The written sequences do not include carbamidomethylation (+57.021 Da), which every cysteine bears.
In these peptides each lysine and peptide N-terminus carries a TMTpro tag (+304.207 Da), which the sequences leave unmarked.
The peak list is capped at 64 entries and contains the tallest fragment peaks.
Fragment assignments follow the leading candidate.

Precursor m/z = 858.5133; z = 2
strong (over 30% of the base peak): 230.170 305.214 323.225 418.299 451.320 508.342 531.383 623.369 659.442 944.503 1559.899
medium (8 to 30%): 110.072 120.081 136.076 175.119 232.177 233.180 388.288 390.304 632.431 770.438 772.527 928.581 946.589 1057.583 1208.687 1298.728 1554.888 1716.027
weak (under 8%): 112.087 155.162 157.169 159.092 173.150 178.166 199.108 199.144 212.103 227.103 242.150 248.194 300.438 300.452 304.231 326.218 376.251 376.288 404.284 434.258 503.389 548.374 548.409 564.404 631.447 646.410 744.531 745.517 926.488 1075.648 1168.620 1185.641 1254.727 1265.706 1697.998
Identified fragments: 451.32 y1 +K, 508.34 y2 +G, 623.37 y3 +N(+0.98), 770.44 y4 +F, 944.50 y6 +SS, 1057.58 y7 +I, 1185.64 y8 +Q, 1298.73 y9 +L, 418.30 b1 +L, 531.38 b2 +L, 659.44 b3 +Q, 772.53 b4 +I, 946.59 b6 +SS, 1208.69 b8 +FN(+0.98), 1265.71 b9 +G, 926.49 y6-H2O, 1168.62 y8-NH3, 928.58 b6-H2O, 1075.65 b7-H2O, 390.30 a1, 503.39 a2, 631.45 a3, 744.53 a4, 1716.03 p, 242.15 int LQ, 120.08 imm(F), 305.21 cleaved tag
Putative IDs:
#1 LLQISSFN(+0.98)GK, probability 99%
Monoisotopic mass: 1715.0115 Da
Explained intensity: 65%
Bonds covered: 8 of 9
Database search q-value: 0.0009
Neutral mass: 1715.012 Da
Order not shown by the fragments: none

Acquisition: The sample was prepared from Homo sapiens. The digestion used trypsin. Spectra were acquired on Q Exactive HF-X. Multiply charged fragments may be listed at their singly charged m/z, since the data were charge-deconvoluted.